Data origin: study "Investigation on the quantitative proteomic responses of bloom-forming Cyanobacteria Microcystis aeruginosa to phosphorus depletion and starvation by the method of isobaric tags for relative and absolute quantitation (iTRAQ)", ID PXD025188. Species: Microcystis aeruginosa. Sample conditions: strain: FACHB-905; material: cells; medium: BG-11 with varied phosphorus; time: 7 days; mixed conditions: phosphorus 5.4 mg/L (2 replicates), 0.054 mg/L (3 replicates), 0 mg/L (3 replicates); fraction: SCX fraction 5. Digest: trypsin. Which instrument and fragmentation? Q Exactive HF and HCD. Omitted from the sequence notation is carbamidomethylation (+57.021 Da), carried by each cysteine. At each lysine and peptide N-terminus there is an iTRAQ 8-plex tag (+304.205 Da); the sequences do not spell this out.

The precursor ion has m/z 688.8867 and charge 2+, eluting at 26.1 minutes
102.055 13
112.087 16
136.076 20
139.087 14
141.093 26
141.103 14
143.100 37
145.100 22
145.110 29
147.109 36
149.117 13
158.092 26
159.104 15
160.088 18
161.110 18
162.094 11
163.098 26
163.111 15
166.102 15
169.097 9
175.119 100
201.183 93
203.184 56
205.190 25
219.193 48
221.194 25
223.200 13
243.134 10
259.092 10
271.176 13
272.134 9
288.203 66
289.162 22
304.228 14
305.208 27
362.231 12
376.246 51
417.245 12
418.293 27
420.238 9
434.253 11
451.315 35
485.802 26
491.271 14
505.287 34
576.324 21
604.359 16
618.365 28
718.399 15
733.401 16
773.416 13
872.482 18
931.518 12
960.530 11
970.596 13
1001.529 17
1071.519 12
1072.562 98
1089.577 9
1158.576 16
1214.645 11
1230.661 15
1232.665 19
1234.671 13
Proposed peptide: AEVNLQ(deam)ELR
Match confidence: 98%
Precursor mass error: -1.9 ppm
Backbone bonds with an ion: 7 of 8
Protein's organism: Microcystis aeruginosa
Observed mass: 1375.759 Da
Residues the ladder does not order: L5-Q6
Peak annotations:
102.055 13 E immonium
112.087 16 R-NH3 immonium
136.076 20 unknown
139.087 14 unknown
141.093 26 unknown
141.103 14 unknown
143.100 37 unknown
145.100 22 unknown
145.110 29 unknown
147.109 36 unknown
149.117 13 unknown
158.092 26 y1-NH3
159.104 15 unknown
160.088 18 unknown
161.110 18 unknown
162.094 11 unknown
163.098 26 unknown
163.111 15 unknown
166.102 15 unknown
169.097 9 unknown
175.119 100 y1
201.183 93 unknown
203.184 56 unknown
205.190 25 unknown
219.193 48 unknown
221.194 25 unknown
223.200 13 unknown
243.134 10 unknown
259.092 10 unknown
271.176 13 y2-NH3
272.134 9 unknown
288.203 66 y2
289.162 22 unknown
304.228 14 unknown
305.208 27 unknown
362.231 12 unknown
376.246 51 b1
417.245 12 y3
418.293 27 unknown
420.238 9 unknown
434.253 11 unknown
451.315 35 unknown
485.802 26 unknown
491.271 14 unknown
505.287 34 b2
576.324 21 unknown
604.359 16 b3
618.365 28 unknown
718.399 15 b4
733.401 16 unknown
773.416 13 y6
872.482 18 y7
931.518 12 unknown
960.530 11 b6
970.596 13 unknown
1001.529 17 y8
1071.519 12 unknown
1072.562 98 unknown
1089.577 9 b7
1158.576 16 unknown
1214.645 11 unknown
1230.661 15 unknown
1232.665 19 unknown
1234.671 13 unknown